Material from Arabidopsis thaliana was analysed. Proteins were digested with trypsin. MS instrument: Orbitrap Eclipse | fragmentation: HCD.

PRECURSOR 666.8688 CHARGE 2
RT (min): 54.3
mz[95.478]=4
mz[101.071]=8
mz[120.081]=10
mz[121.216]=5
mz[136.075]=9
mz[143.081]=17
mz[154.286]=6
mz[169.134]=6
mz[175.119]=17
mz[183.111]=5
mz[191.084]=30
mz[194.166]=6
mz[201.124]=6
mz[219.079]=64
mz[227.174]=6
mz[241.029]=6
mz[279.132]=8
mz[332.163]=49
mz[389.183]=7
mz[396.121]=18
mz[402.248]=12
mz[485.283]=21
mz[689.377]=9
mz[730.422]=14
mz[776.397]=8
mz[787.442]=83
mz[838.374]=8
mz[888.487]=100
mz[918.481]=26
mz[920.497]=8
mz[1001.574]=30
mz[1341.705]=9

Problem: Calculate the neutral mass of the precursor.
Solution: (m/z − 1.00728) × 2 = 1331.723 Da.

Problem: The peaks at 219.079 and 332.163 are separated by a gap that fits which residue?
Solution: A gap of 113.084 fits leucine or isoleucine (L/I), residue mass 113.084.

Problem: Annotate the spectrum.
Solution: 175.119 = y1, 402.248 = y4, 730.422 = y8, 787.442 = y9, 888.487 = y10, 1001.574 = y11, 219.079 = b2, 332.163 = b3, 191.084 = a2, 227.174 = internal LL

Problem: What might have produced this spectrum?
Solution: SMLLTGGSAIGGLR
Est. probability: 99%

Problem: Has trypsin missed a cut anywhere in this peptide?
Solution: The peptide contains none.

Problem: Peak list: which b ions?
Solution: b2 and b3.

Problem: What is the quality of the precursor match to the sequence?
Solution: Since the calculated m/z is 666.8688, the error works out to -0.1 ppm.

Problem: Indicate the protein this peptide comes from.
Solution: Metacaspase-1 (AMC1, Q7XJE6), residues 334 to 347 (other genes whose proteins hold it: 1).